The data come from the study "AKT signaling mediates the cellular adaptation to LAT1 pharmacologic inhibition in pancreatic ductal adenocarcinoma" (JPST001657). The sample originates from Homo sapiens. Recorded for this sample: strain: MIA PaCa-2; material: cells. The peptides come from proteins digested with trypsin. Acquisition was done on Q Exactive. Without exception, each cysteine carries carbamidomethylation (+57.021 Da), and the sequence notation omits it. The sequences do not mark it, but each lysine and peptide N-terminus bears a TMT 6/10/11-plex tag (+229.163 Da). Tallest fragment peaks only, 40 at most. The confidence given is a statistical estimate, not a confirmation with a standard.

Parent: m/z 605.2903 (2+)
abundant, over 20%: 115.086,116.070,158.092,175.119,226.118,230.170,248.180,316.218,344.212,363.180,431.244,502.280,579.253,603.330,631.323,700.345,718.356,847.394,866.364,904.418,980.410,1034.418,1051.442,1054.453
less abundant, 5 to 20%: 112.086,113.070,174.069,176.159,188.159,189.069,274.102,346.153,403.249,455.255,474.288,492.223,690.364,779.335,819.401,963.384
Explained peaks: 175.12 [y1 +R]; 363.18 [y3 +GM]; 492.22 [y4 +E]; 579.25 [y5 +S]; 779.34 [y7 +AE]; 866.36 [y8 +S]; 344.21 [b1 +N]; 431.24 [b2 +S]; 502.28 [b3 +A]; 631.32 [b4 +E]; 718.36 [b5 +S]; 847.39 [b6 +E]; 904.42 [b7 +G]; 158.09 [y1-NH3]; 346.15 [y3-NH3]; 700.35 [b5-H2O]; 316.22 [a1]; 403.25 [a2]; 474.29 [a3]; 603.33 [a4]; 690.36 [a5]; 819.40 [a6]; 189.07 [GM internal]; 274.10 [SEG internal]; 112.09 [immonium R-NH3]; 230.17 [cleaved tag]
Assignment: NSAESEGMR, 0.99
Modified residues: only the fixed ones; Explained intensity: 71%; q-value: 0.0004; Species: Homo sapiens; Observed mass: 1208.566 Da; Residues the ladder does not order: none